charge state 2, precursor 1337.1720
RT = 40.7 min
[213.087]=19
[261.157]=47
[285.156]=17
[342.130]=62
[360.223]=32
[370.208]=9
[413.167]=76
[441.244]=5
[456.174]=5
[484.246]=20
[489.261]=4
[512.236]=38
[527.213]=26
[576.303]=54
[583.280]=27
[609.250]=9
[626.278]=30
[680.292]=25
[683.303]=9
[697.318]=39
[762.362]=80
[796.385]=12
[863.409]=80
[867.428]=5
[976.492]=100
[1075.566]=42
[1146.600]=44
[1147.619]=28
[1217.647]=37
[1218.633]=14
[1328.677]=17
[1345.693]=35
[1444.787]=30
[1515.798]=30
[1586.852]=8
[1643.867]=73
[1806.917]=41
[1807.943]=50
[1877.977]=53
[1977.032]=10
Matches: {"GINPDEAVAYGAAVQAAVLTGESEVGGK": "99%"}
Molecular formula: C115H185N31O42 | Explained intensity: 87% | Cleavages seen: 20 of 27 | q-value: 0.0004 | Protein: Glucose-regulated protein 78 (LMXM_28_1200, E9AZT9) | Order taken from the database: G1-N3, P4-E6, G21-E22, G26-K28
Matched peaks: 213.09 is int(PD), 261.16 is y3+, 285.16 is b3+, 342.13 is int(PDE), 360.22 is y4+, 370.21 is int(AAVQ), 413.17 is int(PDEA), 456.17 is int(NPDE), 489.26 is y5+, 512.24 is int(PDEAV), 576.30 is y6+, 609.25 is b6-NH3+, 626.28 is b6+, 680.29 is b7-NH3+, 697.32 is b7+, 762.36 is y8+, 796.39 is b8+, 863.41 is y9+, 867.43 is b9+, 976.49 is y10+, 1075.57 is y11+, 1146.60 is y12+, 1217.65 is y13+, 1328.68 is precursor-NH3++, 1345.69 is y14+, 1444.79 is y15+, 1515.80 is y16+, 1586.85 is y17+, 1643.87 is y18+, 1806.92 is y19+, 1877.98 is y20+, 1977.03 is y21+

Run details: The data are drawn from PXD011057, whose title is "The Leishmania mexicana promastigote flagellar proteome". Material from Leishmania mexicana MHOM/GT/2001/U1103 was analysed. Sample details: run type: fraction series; time: promastigote stage; material: deflagellated cell bodies; extract: detergent-soluble (1% octylglucoside supernatant); fraction: gel slice 3. Proteins were subjected to digestion with trypsin. Instrument for these spectra: Q Exactive.